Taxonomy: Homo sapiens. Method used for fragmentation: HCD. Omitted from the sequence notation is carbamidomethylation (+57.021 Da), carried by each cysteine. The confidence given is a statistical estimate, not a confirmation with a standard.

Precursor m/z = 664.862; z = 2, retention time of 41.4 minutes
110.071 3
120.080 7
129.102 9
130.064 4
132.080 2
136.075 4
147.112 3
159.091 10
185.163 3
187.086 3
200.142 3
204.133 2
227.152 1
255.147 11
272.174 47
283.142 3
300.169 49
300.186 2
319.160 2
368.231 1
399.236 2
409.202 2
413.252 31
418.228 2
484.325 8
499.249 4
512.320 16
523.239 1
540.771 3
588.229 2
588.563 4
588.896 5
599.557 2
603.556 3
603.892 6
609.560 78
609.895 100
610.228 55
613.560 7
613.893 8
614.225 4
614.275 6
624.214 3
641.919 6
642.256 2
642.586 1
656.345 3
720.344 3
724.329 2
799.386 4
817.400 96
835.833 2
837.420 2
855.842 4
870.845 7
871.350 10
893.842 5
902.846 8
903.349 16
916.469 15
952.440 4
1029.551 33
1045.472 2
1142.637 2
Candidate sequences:
  WILVPSSQVDGK - very high
Mods: none | Bonds covered: 9 of 11 | Source protein: Poliovirus receptor (PVR, P15151) | Location: 206-217 | Species: Homo sapiens | Neutral mass: 1327.709 Da | Residues whose order the peaks leave open: S6-Q8
Fragment annotation:
129.102  y1-H2O
147.112  y1
159.091  imm W
204.133  y2
272.174  a2
300.169  b2
319.160  y3
409.202  y8 2+
413.252  b3
418.228  y4
484.325  a4
499.249  internal PSSQV
512.320  b4
614.275  internal PSSQVD
656.345  prec-NH3 2+
720.344  y7
799.386  y8-H2O
817.400  y8
916.469  y9
1029.551  y10
1142.637  y11